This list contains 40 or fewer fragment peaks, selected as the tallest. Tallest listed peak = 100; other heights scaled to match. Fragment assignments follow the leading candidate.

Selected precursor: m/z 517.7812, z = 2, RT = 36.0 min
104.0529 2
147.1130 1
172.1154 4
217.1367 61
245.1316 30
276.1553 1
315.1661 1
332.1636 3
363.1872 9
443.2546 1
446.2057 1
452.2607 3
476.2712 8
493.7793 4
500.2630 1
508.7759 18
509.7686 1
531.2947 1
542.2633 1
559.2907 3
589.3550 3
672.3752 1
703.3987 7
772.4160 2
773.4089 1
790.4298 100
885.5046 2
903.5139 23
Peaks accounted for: y1 +K = 147.11, y2 +E = 276.16, y3 +S = 363.19, y4 +L = 476.27, y5 +I = 589.36, y6 +N = 703.40, y7 +S = 790.43, y8 +L = 903.51, y8(2+) = 452.26, b2 +ML = 245.13, b3 +S = 332.16, b4 +N = 446.21, b5 +I = 559.29, b6 +L = 672.38, y7-18 = 772.42, y7-17 = 773.41, y8-18 = 885.50, y8-18(2+) = 443.25, b5-17 = 542.26, a2 = 217.14, a5 = 531.29, parent-18(2+) = 508.78, internal LSN = 315.17, imm(M) = 104.05
Plausible peptides:
1. MLSNILSEK - confident
PTMs: none | Formula: C44H79N11O15S | Monoisotopic mass: 1033.5478 Da | Bond coverage: 8 of 8 | Observed mass: 1033.548 Da

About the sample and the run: Conditions of this sample: run type: standard. The technique used to fragment the peptides was HCD. Source: synthetic peptides.